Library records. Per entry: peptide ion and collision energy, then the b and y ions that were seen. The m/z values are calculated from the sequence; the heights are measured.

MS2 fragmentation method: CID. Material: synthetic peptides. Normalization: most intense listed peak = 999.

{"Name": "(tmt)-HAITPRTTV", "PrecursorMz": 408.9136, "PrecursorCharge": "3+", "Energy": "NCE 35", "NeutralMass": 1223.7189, "Mz": [787.467, 674.383, 652.398, 573.336, 554.327, 551.350, 503.803, 476.283, 453.280, 438.266, 394.237, 367.229, 337.695, 326.703, 287.171, 276.179, 219.637, 184.118], "intensity": [30, 669, 80, 999, 270, 250, 20, 20, 10, 579, 110, 270, 270, 629, 270, 340, 100, 30], "ann": ["y7", "y6", "b4", "y5", "b8²⁺", "b3", "b7²⁺", "y4", "b6²⁺", "b2", "y7²⁺", "b1", "y6²⁺", "b4²⁺", "y5²⁺", "b3²⁺", "b2²⁺", "b1²⁺"]}

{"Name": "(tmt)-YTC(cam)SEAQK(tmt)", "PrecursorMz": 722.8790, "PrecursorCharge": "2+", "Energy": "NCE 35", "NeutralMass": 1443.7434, "Mz": [1069.482, 1052.524, 951.477, 941.424, 870.386, 791.446, 741.344, 704.414, 654.312, 575.371, 526.766, 504.334, 494.281, 476.242, 396.227, 393.234, 376.276], "intensity": [386, 999, 480, 280, 599, 333, 67, 679, 226, 746, 27, 240, 226, 40, 13, 453, 373], "ann": ["b7", "y7", "y6", "b6", "b5", "y5", "b4", "y4", "b3", "y3", "y7²⁺", "y2", "b2", "y6²⁺", "y5²⁺", "b1", "y1"]}

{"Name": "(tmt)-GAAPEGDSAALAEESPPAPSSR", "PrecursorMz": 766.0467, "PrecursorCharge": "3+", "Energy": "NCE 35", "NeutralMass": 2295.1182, "Mz": [1585.754, 1498.722, 1240.617, 1169.600, 1127.533, 1056.496, 985.479, 927.453, 914.442, 827.410, 798.410, 735.365, 712.383, 711.378, 656.331, 655.361, 614.326, 446.236, 429.266, 399.709, 358.229, 262.151, 259.140], "intensity": [100, 10, 90, 140, 30, 180, 60, 140, 20, 20, 170, 70, 460, 999, 20, 40, 50, 390, 120, 10, 20, 10, 20], "ann": ["b15", "b14", "y12", "b11", "y11", "y10", "b9", "y9", "b8", "b7", "y8", "y15²⁺", "b6", "y7", "y13²⁺", "b5", "y6", "y4", "b3", "y8²⁺", "b2", "y2", "y5²⁺"]}

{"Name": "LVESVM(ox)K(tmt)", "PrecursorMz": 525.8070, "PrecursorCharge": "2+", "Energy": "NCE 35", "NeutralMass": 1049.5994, "Mz": [838.454, 709.412, 675.338, 622.380, 469.265, 429.234, 419.731, 376.276, 355.209, 342.202, 213.160], "intensity": [333, 701, 210, 228, 175, 263, 999, 683, 53, 263, 298], "ann": ["y5", "y4", "b6", "y3", "y6²⁺", "b4", "y5²⁺", "y1", "y4²⁺", "b3", "b2"]}

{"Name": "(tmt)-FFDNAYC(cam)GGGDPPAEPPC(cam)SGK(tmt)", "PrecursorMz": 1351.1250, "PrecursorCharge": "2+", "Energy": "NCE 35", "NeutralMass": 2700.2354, "Mz": [1827.785, 1714.773, 1698.742, 1554.742, 1433.599, 1318.572, 1268.651, 1261.551, 1204.529, 1171.598, 1147.508, 1074.545, 1003.508, 987.477, 874.465, 824.414, 777.413, 753.377, 680.360, 639.334], "intensity": [130, 10, 20, 10, 999, 50, 899, 30, 20, 30, 30, 50, 30, 50, 509, 40, 40, 20, 20, 90], "ann": ["b15", "y15", "b14", "y14", "b11", "b10", "y10", "b9", "b8", "y9", "b7", "y8", "y7", "b6", "y6", "b5", "y5", "b4", "y4", "b3"]}

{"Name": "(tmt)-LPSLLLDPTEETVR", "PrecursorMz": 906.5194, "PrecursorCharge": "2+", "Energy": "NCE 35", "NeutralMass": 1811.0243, "Mz": [1637.920, 1469.785, 1437.804, 1372.732, 1308.761, 1285.700, 1172.616, 1059.532, 981.618, 946.448, 866.591, 831.421, 753.507, 735.396, 640.423, 633.320, 527.339, 504.278, 473.727, 375.235, 343.254], "intensity": [20, 350, 30, 10, 30, 10, 60, 70, 709, 70, 80, 999, 70, 40, 50, 10, 20, 40, 10, 20, 170], "ann": ["b13", "y13", "b11", "y12", "b10", "y11", "y10", "y9", "b7", "y8", "b6", "y7", "b5", "y13²⁺", "b4", "y5", "b3", "y4", "y8²⁺", "y3", "b1"]}

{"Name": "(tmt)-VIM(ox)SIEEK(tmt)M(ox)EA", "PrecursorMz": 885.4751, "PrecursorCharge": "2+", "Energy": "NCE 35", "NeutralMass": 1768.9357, "Mz": [1551.853, 1441.712, 1404.817, 1328.628, 1181.592, 1094.560, 1047.559, 981.476, 918.517, 840.951, 789.474, 776.430, 723.391, 721.359, 702.912, 676.390, 664.817, 589.358, 491.242, 442.323, 366.133, 329.239], "intensity": [99, 307, 44, 252, 428, 187, 417, 395, 527, 999, 318, 395, 450, 55, 702, 143, 11, 230, 22, 505, 22, 560], "ann": ["b9", "y10", "b8", "y9", "y8", "y7", "b7", "y6", "b6", "b10²⁺", "b5", "b9²⁺", "y4", "y10²⁺", "b8²⁺", "b4", "y9²⁺", "b3", "y6²⁺", "b2", "y3", "b1"]}

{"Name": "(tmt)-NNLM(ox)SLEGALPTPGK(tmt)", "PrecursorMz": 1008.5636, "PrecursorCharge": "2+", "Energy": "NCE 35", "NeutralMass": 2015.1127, "Mz": [1486.777, 1298.752, 1288.677, 1211.720, 1175.593, 1104.556, 1098.636, 1047.534, 969.593, 918.492, 912.572, 841.534, 805.408, 728.450, 718.376, 631.398, 571.340, 530.350, 458.256, 376.276], "intensity": [130, 87, 608, 43, 304, 43, 130, 217, 304, 87, 43, 304, 43, 999, 43, 43, 87, 695, 43, 130], "ann": ["b12", "y11", "b10", "y10", "b9", "b8", "y9", "b7", "y8", "b6", "y7", "y6", "b5", "y5", "b4", "y4", "b3", "y3", "b2", "y1"]}

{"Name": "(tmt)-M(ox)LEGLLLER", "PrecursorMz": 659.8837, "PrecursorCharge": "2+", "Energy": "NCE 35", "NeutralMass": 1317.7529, "Mz": [1144.649, 1015.606, 942.562, 902.522, 829.478, 789.438, 700.435, 676.354, 643.414, 619.332, 530.330, 490.290, 471.785, 417.246, 415.243, 377.206, 304.162], "intensity": [480, 220, 539, 440, 310, 380, 999, 60, 110, 669, 170, 150, 40, 60, 50, 190, 30], "ann": ["b8", "b7", "y8", "b6", "y7", "b5", "y6", "b4", "y5", "b3", "y4", "b2", "y8²⁺", "y3", "y7²⁺", "b1", "y2"]}

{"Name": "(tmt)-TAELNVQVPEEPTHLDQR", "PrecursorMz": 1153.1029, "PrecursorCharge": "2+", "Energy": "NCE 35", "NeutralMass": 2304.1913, "Mz": [1974.988, 1903.951, 1888.001, 1774.908, 1661.824, 1637.858, 1547.781, 1448.713, 1439.758, 1320.654, 1310.715, 1221.586, 1124.533, 1084.620, 1066.047, 995.490, 987.998, 985.552, 866.448, 857.493, 769.395, 758.425, 668.347, 644.382, 531.289, 418.204, 402.255], "intensity": [20, 20, 20, 60, 60, 10, 50, 90, 130, 180, 70, 999, 50, 749, 20, 140, 10, 480, 300, 240, 10, 260, 30, 110, 140, 10, 40], "ann": ["y17", "y16", "b15", "y15", "y14", "b13", "y13", "y12", "b11", "y11", "b10", "y10", "y9", "b8", "b17²⁺", "y8", "y17²⁺", "b7", "y7", "b6", "y6", "b5", "y5", "b4", "y4", "y3", "b2"]}

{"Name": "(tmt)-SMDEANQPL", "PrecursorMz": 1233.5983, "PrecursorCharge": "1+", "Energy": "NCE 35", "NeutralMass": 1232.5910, "Mz": [1102.504, 1005.451, 877.392, 763.349, 692.312, 563.270, 448.243], "intensity": [40, 999, 210, 100, 110, 210, 10], "ann": ["b8", "b7", "b6", "b5", "b4", "b3", "b2"]}

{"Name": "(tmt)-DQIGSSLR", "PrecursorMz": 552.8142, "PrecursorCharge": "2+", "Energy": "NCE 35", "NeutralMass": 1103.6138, "Mz": [930.509, 817.425, 760.431, 730.393, 643.361, 632.373, 586.340, 519.289, 473.256, 462.267, 380.719, 375.235, 345.197, 288.203, 231.637, 175.119], "intensity": [470, 490, 979, 300, 250, 300, 410, 360, 430, 80, 20, 50, 999, 80, 20, 320], "ann": ["b7", "b6", "y7", "b5", "b4", "y6", "b3", "y5", "b2", "y4", "y7²⁺", "y3", "b1", "y2", "y4²⁺", "y1"]}

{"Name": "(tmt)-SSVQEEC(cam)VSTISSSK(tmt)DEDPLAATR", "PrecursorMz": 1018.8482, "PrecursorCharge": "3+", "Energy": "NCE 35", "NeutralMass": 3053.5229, "Mz": [1605.828, 1536.741, 1449.709, 1440.713, 1431.764, 1390.189, 1369.671, 1354.671, 1336.625, 1326.155, 1319.152, 1276.621, 1235.578, 1214.083, 1212.592, 1156.570, 1148.546, 1092.049, 1083.549, 1049.477, 1034.535, 1003.534, 987.474, 954.000, 910.484, 889.446, 872.447, 859.960, 803.418, 760.404, 743.405, 672.870, 631.361, 628.378, 503.303, 418.241, 404.234], "intensity": [20, 10, 140, 30, 40, 30, 10, 40, 10, 10, 40, 20, 20, 999, 20, 30, 60, 180, 30, 30, 20, 30, 110, 60, 20, 70, 80, 20, 30, 50, 30, 10, 30, 619, 30, 20, 10], "ann": ["y13", "b12", "b11", "b23²⁺", "y11", "b22²⁺", "y23²⁺", "b21²⁺", "b10", "y22²⁺", "b20²⁺", "y21²⁺", "b9", "b18²⁺", "y20²⁺", "b17²⁺", "b8", "b16²⁺", "y18²⁺", "b7", "b15²⁺", "y17²⁺", "y9", "y16²⁺", "y15²⁺", "b6", "y8", "y14²⁺", "y13²⁺", "b5", "y7", "y10²⁺", "b4", "y6", "b3", "y4", "b2"]}